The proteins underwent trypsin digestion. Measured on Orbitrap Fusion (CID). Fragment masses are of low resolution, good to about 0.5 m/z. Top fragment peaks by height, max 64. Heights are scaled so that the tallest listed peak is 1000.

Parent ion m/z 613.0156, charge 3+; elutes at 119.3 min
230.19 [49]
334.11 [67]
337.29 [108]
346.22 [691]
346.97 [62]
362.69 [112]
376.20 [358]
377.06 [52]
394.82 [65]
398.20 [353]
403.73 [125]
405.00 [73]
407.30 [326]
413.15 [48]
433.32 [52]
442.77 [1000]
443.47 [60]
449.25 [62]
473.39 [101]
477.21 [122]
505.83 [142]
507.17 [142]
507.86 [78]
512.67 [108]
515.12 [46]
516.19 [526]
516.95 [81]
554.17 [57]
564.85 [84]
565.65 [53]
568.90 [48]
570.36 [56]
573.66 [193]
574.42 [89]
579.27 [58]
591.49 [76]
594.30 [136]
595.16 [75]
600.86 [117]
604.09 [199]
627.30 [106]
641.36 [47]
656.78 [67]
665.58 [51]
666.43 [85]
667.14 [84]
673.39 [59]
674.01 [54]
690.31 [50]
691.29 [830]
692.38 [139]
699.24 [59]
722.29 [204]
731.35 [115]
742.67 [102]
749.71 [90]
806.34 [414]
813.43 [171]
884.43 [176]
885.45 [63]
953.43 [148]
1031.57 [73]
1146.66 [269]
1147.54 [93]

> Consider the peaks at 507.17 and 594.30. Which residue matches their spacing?
Gap of 87.13 observed, consistent with residue mass 87.03 for serine (S).

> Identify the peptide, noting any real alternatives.
[TMT6plex]-VLGAATAAFDPSMK[TMT6plex] (firm)

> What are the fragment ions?
y1+ 376.20, y2+ 507.17, y3+ 594.30, y4+ 691.29, y4++ 346.22, y5+ 806.34, y5++ 403.73, y6+ 953.43, y6++ 477.21, y7++ 512.67, b4+ 570.36, b5+ 641.36, b7+ 813.43, b7++ 407.30, b8+ 884.43, b8++ 442.77, b9+ 1031.57, b9++ 516.19, b10+ 1146.66, b10++ 573.66, b13++ 731.35, y4-H2O+ 673.39, b7-H2O++ 398.20, b10-H2O++ 564.85, b12-H2O++ 656.78, b13-H2O++ 722.29, y1+ M+1 377.06, y4+ M+1 692.38, b8+ M+1 885.45, b10+ M+1 1147.54

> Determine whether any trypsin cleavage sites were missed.
Missed cleavages: none.

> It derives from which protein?
Ion-transporting P-type ATPase (PAPYR_4955, A0ABQ8ULM8), residues 609 to 622.

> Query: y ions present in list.
y1, y2, y3, y4, y5, y6 and y7.